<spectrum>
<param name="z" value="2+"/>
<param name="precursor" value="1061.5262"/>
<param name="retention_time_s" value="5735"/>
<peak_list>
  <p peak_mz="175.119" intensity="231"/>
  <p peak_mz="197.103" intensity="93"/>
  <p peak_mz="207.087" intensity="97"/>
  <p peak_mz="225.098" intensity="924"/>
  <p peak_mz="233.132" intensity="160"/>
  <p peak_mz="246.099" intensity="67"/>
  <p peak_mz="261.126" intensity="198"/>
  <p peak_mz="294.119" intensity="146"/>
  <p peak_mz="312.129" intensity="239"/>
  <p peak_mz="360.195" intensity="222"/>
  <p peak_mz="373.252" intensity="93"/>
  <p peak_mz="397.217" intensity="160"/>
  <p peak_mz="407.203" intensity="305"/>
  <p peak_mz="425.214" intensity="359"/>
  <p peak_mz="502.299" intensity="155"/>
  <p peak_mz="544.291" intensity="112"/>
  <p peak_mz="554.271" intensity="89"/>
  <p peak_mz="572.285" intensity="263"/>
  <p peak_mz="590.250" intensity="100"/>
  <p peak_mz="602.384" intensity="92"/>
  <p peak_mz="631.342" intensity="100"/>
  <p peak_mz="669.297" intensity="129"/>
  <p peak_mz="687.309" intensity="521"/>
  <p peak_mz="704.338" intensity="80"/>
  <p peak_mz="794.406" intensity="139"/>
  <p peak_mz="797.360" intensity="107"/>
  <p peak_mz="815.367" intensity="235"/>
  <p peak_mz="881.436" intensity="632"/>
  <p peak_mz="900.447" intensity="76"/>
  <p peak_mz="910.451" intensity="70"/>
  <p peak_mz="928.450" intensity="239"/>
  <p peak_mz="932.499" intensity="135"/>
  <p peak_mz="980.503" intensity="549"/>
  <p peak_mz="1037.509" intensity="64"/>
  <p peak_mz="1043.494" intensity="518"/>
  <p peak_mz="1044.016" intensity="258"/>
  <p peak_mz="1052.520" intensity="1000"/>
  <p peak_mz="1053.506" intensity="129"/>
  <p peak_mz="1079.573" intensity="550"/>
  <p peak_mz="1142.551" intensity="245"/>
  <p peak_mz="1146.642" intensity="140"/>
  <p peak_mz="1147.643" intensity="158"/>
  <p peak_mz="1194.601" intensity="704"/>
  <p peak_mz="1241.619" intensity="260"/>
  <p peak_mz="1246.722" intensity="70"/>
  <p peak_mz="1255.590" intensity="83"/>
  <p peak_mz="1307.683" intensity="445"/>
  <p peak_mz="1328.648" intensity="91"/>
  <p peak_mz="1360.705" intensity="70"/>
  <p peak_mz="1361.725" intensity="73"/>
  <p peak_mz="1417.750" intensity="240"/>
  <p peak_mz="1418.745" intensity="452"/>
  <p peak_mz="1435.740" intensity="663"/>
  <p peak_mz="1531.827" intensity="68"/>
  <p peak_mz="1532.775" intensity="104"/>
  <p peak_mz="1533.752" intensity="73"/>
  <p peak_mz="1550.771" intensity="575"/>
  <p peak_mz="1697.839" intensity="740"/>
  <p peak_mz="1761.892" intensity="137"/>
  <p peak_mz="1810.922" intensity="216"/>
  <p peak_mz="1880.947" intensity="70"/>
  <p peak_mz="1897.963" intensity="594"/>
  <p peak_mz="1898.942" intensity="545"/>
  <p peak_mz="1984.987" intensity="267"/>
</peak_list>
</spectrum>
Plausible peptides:
#1 HSSIFDQLDVVSYEEVVR	firm
Formula: C94H144N24O32; Monoisotopic mass: 2121.0378 Da; Precursor error: -0.0 ppm; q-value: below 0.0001; Protein: 55 kDa erythrocyte membrane protein (Mpp1, P70290); Position in protein: 259-276; Taxon: Mus musculus; Neutral mass: 2121.038 Da; Stretches of unproven order: none
Labelled peaks: y1 (175.119), a2 (197.103), b2-H2O (207.087), b2 (225.098), b3-H2O (294.119), b3 (312.129), y3 (373.252), a4 (397.217), b4-H2O (407.203), b4 (425.214), y4 (502.299), a5 (544.291), b5-H2O (554.271), b5 (572.285), y5 (631.342), b6-H2O (669.297), b6 (687.309), y6 (794.406), b7-H2O (797.360), b7 (815.367), y7 (881.436), b8 (928.450), y8 (980.503), precursor-H2O^2 (1052.520), y9 (1079.573), b10 (1142.551), y10 (1194.601), b11 (1241.619), y11 (1307.683), b12 (1328.648), y12 (1435.740), y13-NH3 (1533.752), y13 (1550.771), y14 (1697.839), y15 (1810.922), y16 (1897.963), y17 (1984.987)
Probable second peptide in the scan: M(ox)LVDDIGDVTITNDGATILK (2+), giving b2 (261.126), b3 (360.195), b5 (590.250), y6 (602.384), y9 (932.499), y11 (1146.642), y14 (1417.750)

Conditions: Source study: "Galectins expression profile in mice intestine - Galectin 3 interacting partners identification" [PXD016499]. The sample is from Mus musculus. Sample details: strain: C57BL/6; material: jejunum enterocytes. Digestion enzyme: trypsin. These are HCD spectra.